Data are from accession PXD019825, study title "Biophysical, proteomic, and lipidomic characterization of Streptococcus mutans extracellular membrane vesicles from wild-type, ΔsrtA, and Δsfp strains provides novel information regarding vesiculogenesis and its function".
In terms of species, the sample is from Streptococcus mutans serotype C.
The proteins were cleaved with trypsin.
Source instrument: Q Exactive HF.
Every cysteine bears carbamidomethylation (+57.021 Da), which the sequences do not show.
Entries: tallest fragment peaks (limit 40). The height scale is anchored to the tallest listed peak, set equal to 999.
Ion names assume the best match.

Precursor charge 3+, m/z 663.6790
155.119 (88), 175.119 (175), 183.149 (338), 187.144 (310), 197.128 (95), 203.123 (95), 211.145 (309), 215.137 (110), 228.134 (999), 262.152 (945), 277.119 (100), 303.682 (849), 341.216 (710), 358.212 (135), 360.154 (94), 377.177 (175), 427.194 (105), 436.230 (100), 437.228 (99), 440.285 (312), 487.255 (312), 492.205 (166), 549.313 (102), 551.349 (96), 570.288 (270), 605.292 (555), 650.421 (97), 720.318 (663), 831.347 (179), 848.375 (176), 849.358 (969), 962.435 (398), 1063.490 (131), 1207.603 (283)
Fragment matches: {"175.119": "y_1", "183.149": "int(PL-CO)", "187.144": "int(TI-CO)", "197.128": "int(VP)", "211.145": "int(PL)", "215.137": "int(TI)", "228.134": "b_2", "262.152": "y_2", "277.119": "int(FE)", "341.216": "b_3", "358.212": "int(PLF)", "360.154": "y_3-NH3", "377.177": "y_3", "440.285": "b_4", "487.255": "int(PLFE)", "492.205": "y_4", "605.292": "y_5", "650.421": "b_6", "720.318": "y_6", "831.347": "y_7-H2O", "849.358": "y_7", "962.435": "y_8", "1063.490": "y_9"}
Sequences that fit:
1. VQIVPLFETIEDLDN[+0.9840]SR (prob. 99%)
Chemical formula: C88H141N21O31
Monoisotopic mass: 1988.0102 Da
Intensity explained: 79%
From protein: Phosphoenolpyruvate carboxylase (ppc, Q8DV10)
Protein's organism: Streptococcus mutans
Measured neutral mass: 1988.015 Da
Residues the ladder does not order: V1-Q2, P5-L6, F7-E8